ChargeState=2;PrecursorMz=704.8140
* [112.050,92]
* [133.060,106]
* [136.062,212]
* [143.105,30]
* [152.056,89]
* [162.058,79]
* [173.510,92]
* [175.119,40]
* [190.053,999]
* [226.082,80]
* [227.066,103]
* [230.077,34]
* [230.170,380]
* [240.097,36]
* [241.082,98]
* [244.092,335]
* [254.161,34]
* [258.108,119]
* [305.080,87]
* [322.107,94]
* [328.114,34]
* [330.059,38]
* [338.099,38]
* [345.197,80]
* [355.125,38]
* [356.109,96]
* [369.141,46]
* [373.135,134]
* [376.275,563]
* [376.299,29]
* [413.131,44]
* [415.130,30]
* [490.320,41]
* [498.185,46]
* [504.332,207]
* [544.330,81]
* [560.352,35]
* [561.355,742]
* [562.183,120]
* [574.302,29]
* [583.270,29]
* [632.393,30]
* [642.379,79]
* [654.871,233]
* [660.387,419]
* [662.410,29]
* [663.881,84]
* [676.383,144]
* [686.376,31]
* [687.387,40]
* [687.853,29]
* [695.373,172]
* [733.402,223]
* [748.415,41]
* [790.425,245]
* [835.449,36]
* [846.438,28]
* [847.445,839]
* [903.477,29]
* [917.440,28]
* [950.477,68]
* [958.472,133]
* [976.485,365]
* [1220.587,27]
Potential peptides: {"[Acetyl]-M[Oxidation]DQEGGGDGQK[TMT6plex]": 0.99}
Elemental formula: C52[13C]4H90N15[15N]O24S | Calculated monoisotopic mass: 1407.6139 Da | Precursor error: -0.3 ppm | Share of listed intensity explained: 68% | Backbone bonds with an ion: 10 of 10 | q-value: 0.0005 | Source protein: Histone-lysine N-methyltransferase SETD1A (SETD1A, O15047) | Protein positions: 1-11 | Organism: Homo sapiens | Observed mass: 1407.613 Da | Order not shown by the fragments: none
Peak assignments: 162.058 -> a1; 190.053 -> b1; 230.077 -> GGD internal; 230.170 -> tag ion; 240.097 -> QE-H2O internal; 241.082 -> b2-CH4SO; 244.092 -> DQ internal; 258.108 -> QE internal; 305.080 -> b2; 355.125 -> DQE-H2O internal; 369.141 -> b3-CH4SO; 373.135 -> DQE internal; 376.275 -> y1; 415.130 -> b3-H2O; 498.185 -> b4-CH4SO; 504.332 -> y2; 544.330 -> y3-NH3; 561.355 -> y3; 562.183 -> b4; 676.383 -> y4; 733.402 -> y5; 790.425 -> y6; 847.445 -> y7; 958.472 -> y8-H2O; 976.485 -> y8

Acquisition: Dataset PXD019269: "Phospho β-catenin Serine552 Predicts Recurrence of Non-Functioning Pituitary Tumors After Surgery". The material is from Homo sapiens. Conditions of this sample: material: pituitary tumour tissue; clinical group: non-functioning pituitary tumour; extract: TiO2 phosphopeptide enrichment; tmt channels: non-invasive/non-recurrent (126), invasive (127, 129), recurrent (130); fraction: bRPLC fraction 12. enzyme=trypsin. MS/MS on LTQ Orbitrap, fragmentation by HCD.